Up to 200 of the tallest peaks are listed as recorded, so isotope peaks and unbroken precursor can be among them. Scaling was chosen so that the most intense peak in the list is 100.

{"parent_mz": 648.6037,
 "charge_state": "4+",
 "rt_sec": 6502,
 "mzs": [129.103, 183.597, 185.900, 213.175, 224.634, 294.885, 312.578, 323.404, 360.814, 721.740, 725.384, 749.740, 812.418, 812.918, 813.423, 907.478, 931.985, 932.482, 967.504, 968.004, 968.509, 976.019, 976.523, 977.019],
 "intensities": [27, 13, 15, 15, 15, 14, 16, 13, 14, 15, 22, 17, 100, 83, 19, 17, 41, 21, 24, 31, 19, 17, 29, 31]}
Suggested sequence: DRGFIYWRLLSTDPAAAKEVVLA [tentative]
Measured neutral mass: 2590.386 Da
Interpreted peaks: 812.418 b13²⁺ | 812.918 b13²⁺+i | 931.985 b16²⁺ | 968.004 b17²⁺+i | 967.504 b17²⁺ | 932.482 b16²⁺+i | 813.423 b13²⁺+2i | 968.509 b17²⁺+2i

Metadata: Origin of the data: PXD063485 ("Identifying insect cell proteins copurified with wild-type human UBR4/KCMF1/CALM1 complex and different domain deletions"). Species sampled: Trichoplusia ni. The sample: strain: High Five cells; material: purified recombinant human UBR4/KCMF1/CALM1 complex with copurified insect proteins; extract: HisTrap affinity and size-exclusion purification. Proteins were subjected to digestion with Asp-N. Instrument: Orbitrap Exploris 480, HCD.